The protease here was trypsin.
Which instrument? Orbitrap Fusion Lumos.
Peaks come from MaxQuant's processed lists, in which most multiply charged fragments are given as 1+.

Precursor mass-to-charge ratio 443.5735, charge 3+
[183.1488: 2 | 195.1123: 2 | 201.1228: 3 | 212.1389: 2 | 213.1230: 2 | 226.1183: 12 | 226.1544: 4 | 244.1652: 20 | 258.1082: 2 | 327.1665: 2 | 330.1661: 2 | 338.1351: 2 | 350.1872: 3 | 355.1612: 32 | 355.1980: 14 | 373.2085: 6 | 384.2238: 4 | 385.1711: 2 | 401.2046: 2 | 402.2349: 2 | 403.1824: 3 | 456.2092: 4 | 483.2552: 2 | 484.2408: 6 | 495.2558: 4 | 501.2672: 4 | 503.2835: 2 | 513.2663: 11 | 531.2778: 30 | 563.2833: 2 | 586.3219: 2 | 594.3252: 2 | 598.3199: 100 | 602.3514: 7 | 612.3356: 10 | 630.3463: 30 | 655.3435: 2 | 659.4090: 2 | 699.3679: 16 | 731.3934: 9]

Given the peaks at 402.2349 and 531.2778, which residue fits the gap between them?
The two peaks differ by 129.0429; this matches glutamate (E), residue mass 129.0426.

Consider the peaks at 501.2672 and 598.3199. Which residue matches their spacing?
The step is 97.0527; proline (P) has residue mass 97.0528 and matches it.

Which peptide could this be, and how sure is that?
KTATEVTPQEPK
Match confidence: high, 99%

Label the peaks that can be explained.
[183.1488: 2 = n/a | 195.1123: 2 = n/a | 201.1228: 3 = int VT | 212.1389: 2 = b2-H2O | 213.1230: 2 = b2-NH3 | 226.1183: 12 = int PQ | 226.1544: 4 = y2-H2O | 244.1652: 20 = y2 | 258.1082: 2 = int QE | 327.1665: 2 = int TPQ | 330.1661: 2 = int TEV | 338.1351: 2 = n/a | 350.1872: 3 = y6++ | 355.1612: 32 = int PQE | 355.1980: 14 = y3-H2O | 373.2085: 6 = y3 | 384.2238: 4 = b4-H2O | 385.1711: 2 = n/a | 401.2046: 2 = int ATEV | 402.2349: 2 = b4 | 403.1824: 3 = int TATE | 456.2092: 4 = int TPQE | 483.2552: 2 = y4-H2O | 484.2408: 6 = y4-NH3 | 495.2558: 4 = n/a | 501.2672: 4 = y4 | 503.2835: 2 = a5 | 513.2663: 11 = b5-H2O | 531.2778: 30 = b5 | 563.2833: 2 = n/a | 586.3219: 2 = n/a | 594.3252: 2 = n/a | 598.3199: 100 = y5 | 602.3514: 7 = a6 | 612.3356: 10 = b6-H2O | 630.3463: 30 = b6 | 655.3435: 2 = n/a | 659.4090: 2 = n/a | 699.3679: 16 = y6 | 731.3934: 9 = b7]